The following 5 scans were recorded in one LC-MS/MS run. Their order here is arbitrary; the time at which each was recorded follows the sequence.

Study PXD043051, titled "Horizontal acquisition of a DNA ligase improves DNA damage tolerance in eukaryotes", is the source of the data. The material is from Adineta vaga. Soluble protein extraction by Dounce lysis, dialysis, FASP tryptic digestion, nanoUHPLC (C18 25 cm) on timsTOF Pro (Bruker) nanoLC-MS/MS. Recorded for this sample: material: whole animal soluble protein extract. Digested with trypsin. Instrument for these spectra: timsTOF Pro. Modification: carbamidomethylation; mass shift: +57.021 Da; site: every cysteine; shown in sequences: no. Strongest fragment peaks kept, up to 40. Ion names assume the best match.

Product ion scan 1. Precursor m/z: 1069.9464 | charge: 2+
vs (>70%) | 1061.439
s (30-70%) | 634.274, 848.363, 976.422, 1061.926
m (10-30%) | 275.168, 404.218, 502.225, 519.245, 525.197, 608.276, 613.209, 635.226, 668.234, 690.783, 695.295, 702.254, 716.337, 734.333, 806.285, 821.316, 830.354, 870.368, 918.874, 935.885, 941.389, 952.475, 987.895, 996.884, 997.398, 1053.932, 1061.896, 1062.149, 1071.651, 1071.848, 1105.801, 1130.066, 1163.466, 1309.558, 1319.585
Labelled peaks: 275.17 y2 +QK, 404.22 y3 +E, 519.25 y4 +D, 634.27 y5 +D, 848.36 y7 +DV, 976.42 y8 +Q, 613.21 b6, 821.32 b8 +AH, 1163.47 b11 +NEV, 996.88 b18++, 830.35 y7-H2O, 987.90 b18-H2O++, 1061.44 parent-NH3++
Interpretation: PGDNDNAHNEVQDVDDEQK
Chance of being right: 0.99
RT: 69.5 min

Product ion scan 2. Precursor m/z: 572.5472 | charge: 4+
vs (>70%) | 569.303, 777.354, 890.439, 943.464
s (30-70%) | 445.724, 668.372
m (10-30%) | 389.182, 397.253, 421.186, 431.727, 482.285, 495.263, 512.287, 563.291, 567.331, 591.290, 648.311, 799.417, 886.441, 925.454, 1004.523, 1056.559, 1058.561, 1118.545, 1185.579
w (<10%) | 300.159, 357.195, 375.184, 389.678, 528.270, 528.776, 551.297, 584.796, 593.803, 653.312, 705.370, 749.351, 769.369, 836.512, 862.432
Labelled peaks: 397.25 y3 +HLK, 512.29 y4 +N[+0.9840], 569.30 y5 +G, 668.37 y6 +V, 799.42 y7 +M, 886.44 y8 +S, 943.46 y9 +G, 1056.56 y10 +L, 528.78 y10++, 1185.58 y11 +E, 591.29 b6, 890.44 b9 +IGE, 445.72 b9++, 495.26 y4-NH3, 925.45 y9-H2O, 584.80 y11-NH3++, 563.29 a6, 421.19 int. PGHE
Interpretation: IPGHEGIGEIVELGSMVGN[+0.9840]HLK
Chance of being right: 0.98
RT: 77.0 min

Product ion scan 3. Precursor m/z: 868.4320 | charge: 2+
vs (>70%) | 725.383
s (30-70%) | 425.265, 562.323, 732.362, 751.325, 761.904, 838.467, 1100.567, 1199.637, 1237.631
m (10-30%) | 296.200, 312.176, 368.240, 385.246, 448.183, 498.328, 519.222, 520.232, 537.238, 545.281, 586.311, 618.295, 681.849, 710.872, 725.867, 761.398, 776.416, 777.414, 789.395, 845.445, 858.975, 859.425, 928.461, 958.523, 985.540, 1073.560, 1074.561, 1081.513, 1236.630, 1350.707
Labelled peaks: 312.18 y2 +HR, 425.27 y3 +L, 562.32 y4 +H, 725.38 y5 +Y, 838.47 y6 +L, 985.54 y7 +F, 1100.57 y8 +D, 1199.64 y9 +V, 681.85 y10++ +Y, 789.40 y13++ +GAS, 537.24 b6, 751.33 b8 +VD, 519.22 b6-H2O, 618.30 b7-H2O, 859.43 parent-H2O++
Interpretation: TGGASYVDFLYHLHR
Chance of being right: 0.99
RT: 69.3 min

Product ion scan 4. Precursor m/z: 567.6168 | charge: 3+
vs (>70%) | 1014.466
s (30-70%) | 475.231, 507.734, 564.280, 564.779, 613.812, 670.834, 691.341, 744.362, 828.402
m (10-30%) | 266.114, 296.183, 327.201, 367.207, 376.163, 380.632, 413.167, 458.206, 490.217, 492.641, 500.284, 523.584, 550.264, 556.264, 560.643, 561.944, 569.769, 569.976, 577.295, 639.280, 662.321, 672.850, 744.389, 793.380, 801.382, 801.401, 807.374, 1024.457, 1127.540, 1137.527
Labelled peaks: 577.30 y5, 691.34 y6 +N, 828.40 y7 +H, 1014.47 y9 +GE, 507.73 y9++, 1127.54 y10 +I, 564.28 y10++, 613.81 y11++ +V, 670.83 y12++ +N, 744.36 y13++ +F, 801.38 y14++ +N, 475.23 b4, 662.32 y12-NH3++, 458.21 b4-NH3, 561.94 parent-NH3+++, 327.20 int. NVI, 376.16 int. NFN, 564.78 y10++ isotope
Interpretation: VNFNVIGEHNTETAR
Chance of being right: 0.99
RT: 35.5 min

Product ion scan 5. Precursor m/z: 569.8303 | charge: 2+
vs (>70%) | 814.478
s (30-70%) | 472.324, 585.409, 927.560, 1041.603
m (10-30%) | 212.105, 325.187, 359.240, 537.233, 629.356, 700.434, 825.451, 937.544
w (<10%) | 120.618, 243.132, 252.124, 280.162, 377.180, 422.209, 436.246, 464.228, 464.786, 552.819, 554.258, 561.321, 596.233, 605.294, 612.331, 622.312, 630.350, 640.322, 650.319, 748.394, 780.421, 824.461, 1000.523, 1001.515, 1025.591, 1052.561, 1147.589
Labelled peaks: 359.24 y3 +ALR, 472.32 y4 +L, 585.41 y5 +I, 700.43 y6 +D, 814.48 y7 +N, 927.56 y8 +I, 1041.60 y9 +N, 212.11 b2 +PN, 325.19 b3 +I, 554.26 b5 +ND, 780.42 b7 +IL, 537.23 b5-NH3, 650.32 b6-NH3, 561.32 parent-NH3++
Interpretation: PNINDILALR
Chance of being right: 0.99
RT: 78.8 min